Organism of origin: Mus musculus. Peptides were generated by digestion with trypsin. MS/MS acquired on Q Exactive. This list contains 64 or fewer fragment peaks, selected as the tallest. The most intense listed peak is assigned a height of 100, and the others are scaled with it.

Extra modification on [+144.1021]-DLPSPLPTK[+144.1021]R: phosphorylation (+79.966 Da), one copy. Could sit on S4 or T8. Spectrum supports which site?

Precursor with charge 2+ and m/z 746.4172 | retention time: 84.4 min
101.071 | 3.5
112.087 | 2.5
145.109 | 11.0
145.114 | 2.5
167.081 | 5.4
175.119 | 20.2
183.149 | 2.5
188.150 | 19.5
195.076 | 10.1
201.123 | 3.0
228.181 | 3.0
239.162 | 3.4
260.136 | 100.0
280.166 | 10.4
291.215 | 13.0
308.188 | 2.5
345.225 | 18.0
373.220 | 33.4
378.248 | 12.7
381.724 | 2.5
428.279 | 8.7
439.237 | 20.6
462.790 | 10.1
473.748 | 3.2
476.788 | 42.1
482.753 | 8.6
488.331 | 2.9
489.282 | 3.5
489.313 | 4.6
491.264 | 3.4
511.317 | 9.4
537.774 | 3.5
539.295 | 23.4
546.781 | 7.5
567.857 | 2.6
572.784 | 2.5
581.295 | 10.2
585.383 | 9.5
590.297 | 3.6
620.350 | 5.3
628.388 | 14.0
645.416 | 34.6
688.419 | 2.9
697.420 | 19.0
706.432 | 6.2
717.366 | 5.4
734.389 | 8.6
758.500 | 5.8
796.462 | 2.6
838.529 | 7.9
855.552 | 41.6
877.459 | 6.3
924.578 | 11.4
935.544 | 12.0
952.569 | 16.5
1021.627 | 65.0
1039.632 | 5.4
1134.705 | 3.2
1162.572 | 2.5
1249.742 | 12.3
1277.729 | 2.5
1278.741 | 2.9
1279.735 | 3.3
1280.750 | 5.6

The fragment evidence, y6²⁺ at 428.279, y4 at 645.416 and y6 at 855.552, agrees with S4 but not with T8. Position of the modification: S4. Written out: [+144.1021]-DLPS[+79.9663]PLPTK[+144.1021]R.

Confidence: firm
Labelled peaks: 175.12 -> y1; 645.42 -> y4; 758.50 -> y5; 855.55 -> y6; 428.28 -> y6²⁺; 260.14 -> b1; 373.22 -> b2; 628.39 -> y4-NH3; 838.53 -> y6-NH3; 924.58 -> y7-H3PO4; 462.79 -> y7-H3PO4²⁺; 1021.63 -> y8-H3PO4; 511.32 -> y8-H3PO4²⁺; 1134.71 -> y9-H3PO4; 567.86 -> y9-H3PO4²⁺; 539.30 -> b4-H3PO4; 345.23 -> a2; 697.42 -> precursor-H3PO4²⁺; 112.09 -> imm. R-NH3; 145.11 -> whole tag